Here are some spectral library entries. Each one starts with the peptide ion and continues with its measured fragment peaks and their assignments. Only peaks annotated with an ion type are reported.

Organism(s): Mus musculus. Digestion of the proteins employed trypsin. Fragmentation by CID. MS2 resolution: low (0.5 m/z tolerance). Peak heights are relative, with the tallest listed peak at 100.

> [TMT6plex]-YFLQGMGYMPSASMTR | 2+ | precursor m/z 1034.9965
- 365.18 8 <a1>
- 393.20 26 <b1>
- 494.07 7 <y4>
- 512.24 10 <a2>
- 540.22 41 <b2>
- 625.15 8 <a3>
- 652.13 5 <y6>
- 653.07 45 <b3>
- 653.98 5 <b3 M+1>
- 731.15 4 <y7-H2O>
- 732.10 12 <y7-NH3>
- 749.13 85 <y7>
- 750.24 8 <y7 M+1>
- 753.22 9 <a4>
- 781.26 59 <b4>
- 838.29 30 <b5>
- 880.14 37 <y8>
- 881.16 6 <y8 M+1>
- 941.22 13 <a6>
- 969.29 44 <b6>
- 970.25 5 <b6 M+1>
- 1008.47 7 <b7-H2O>
- 1026.09 81 <precursor-H2O++>
- 1043.35 19 <y9>
- 1100.44 69 <y10>
- 1161.30 13 <a8>
- 1189.53 60 <b8>
- 1231.27 19 <y11>
- 1232.27 5 <y11 M+1>
- 1288.48 100 <y12>
- 1320.41 88 <b9>
- 1321.45 21 <b9 M+1>
- 1416.38 36 <y13>
- 1417.29 14 <y13 M+1>
- 1504.52 5 <b11>
- 1529.43 39 <y14>
- 1530.56 9 <y14 M+1>
- 1575.43 7 <b12>
- 1676.48 53 <y15>
- 1677.58 14 <y15 M+1>
- 1894.54 10 <b15>
Estimated probability: 99%

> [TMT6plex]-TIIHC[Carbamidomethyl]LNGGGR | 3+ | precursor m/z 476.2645
- 346.07 21 <y4>
- 347.91 79 <b4++>
- 367.17 18 <y7++>
- 427.57 86 <b5++>
- 435.90 35 <y8++>
- 460.23 68 <y5>
- 470.37 100 <precursor-H2O+++>
- 484.44 22 <b6++>
- 541.52 23 <b7++>
- 557.34 74 <b3>
- 558.31 24 <b3 M+1>
- 569.97 12 <b8++>
- 573.22 50 <y6>
- 574.08 15 <y6 M+1>
- 694.27 17 <b4>
- 733.10 59 <y7>
- 734.20 24 <y7 M+1>
Estimated probability: 99%

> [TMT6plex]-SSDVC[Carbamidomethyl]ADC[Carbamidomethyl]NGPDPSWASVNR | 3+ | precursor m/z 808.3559
- 289.26 36 <y2 or a1>
- 388.28 19 <y3>
- 475.29 89 <y4>
- 476.30 20 <y4 M+1>
- 546.26 100 <y5>
- 547.27 25 <y5 M+1>
- 564.99 66 <y10++>
- 593.58 66 <y11++>
- 618.31 51 <b4>
- 648.19 42 <b10++>
- 730.54 29 <y13++>
- 732.26 38 <y6>
- 733.33 19 <y6 M+1>
- 778.23 28 <b5>
- 788.06 40 <y14++>
- 793.92 16 <b13-H2O++>
- 823.28 50 <y15++>
- 846.78 16 <b14++>
- 849.36 28 <b6>
- 916.36 69 <y8>
- 917.48 40 <y8 M+1>
- 939.44 17 <b15++>
- 964.38 38 <b7>
- 965.39 27 <b7 M+1>
- 974.94 60 <b16++>
- 1009.44 15 <b17-H2O++>
- 1124.43 16 <b8>
- 1128.43 22 <y10>
- 1238.40 25 <b9>
- 1239.46 19 <b9 M+1>
Estimated probability: 99%

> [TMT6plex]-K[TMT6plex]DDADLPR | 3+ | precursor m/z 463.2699
- 175.06 3 <y1>
- 255.12 2 <y2-NH3>
- 351.75 18 <b2++>
- 385.13 39 <y3>
- 386.10 6 <y3 M+1>
- 409.27 32 <b3++>
- 444.78 3 <b4++>
- 457.38 18 <precursor-H2O+++>
- 502.29 100 <b5++>
- 558.84 16 <b6++>
- 571.17 10 <y5>
- 572.26 2 <y5 M+1>
- 686.11 5 <y6>
- 687.25 2 <y6 M+1>
Estimated probability: 99%